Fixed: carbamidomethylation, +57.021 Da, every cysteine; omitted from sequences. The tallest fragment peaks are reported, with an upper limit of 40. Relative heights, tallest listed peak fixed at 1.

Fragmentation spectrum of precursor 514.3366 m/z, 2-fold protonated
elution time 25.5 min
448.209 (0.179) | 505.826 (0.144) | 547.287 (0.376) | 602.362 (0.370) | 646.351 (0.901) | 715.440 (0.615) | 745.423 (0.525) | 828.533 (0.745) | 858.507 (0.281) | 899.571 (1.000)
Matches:
- KAILNLSLR: very likely
Elemental formula: C46H86N14O12
Calculated mass: 1026.6550 Da
Mass error: +3.6 ppm
Intensity explained: 56%
Precursor neutral mass: 1026.659 Da
Residues whose order the peaks leave open: N5-R9
Peak identities: prec-NH3++ 505.826, y5 602.362, y6 715.440, y7 828.533, y8 899.571

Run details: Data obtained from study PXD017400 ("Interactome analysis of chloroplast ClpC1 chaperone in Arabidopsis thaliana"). Sample origin: Arabidopsis thaliana. Digestion was done with trypsin. Measurements were performed with Q Exactive as the instrument.